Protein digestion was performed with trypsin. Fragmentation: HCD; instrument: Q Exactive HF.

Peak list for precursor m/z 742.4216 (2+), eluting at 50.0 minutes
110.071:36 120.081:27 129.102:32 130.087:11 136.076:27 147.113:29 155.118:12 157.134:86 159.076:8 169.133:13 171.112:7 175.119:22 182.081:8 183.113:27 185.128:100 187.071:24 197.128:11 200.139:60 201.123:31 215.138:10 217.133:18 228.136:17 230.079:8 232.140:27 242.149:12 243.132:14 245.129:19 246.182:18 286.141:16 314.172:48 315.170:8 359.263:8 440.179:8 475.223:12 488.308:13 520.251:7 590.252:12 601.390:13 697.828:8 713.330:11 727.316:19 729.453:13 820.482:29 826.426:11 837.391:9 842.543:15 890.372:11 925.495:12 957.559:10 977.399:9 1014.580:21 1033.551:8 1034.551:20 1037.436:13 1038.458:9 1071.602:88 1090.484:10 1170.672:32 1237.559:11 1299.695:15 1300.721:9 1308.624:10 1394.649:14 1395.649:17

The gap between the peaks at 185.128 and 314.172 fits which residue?
Gap 129.044: glutamate (E), residue mass 129.043.

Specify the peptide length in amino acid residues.
The peptide has 14 residues.

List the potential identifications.
ALEVGGDLQLELVK
Certainty: very strong

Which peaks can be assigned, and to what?
y1-H2O (129.102), y1-NH3 (130.087), y1 (147.113), a2 (157.134), b2 (185.128), internal-LE-CO (215.138), internal-LQ (242.149), internal-LE (243.132), y2 (246.182), internal-EVG (286.141), b3 (314.172), y3 (359.263), y4 (488.308), y5 (601.390), y6 (729.453), y8 (957.559), y9 (1014.580), y10 (1071.602), y11 (1170.672)

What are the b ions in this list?
b2 and b3.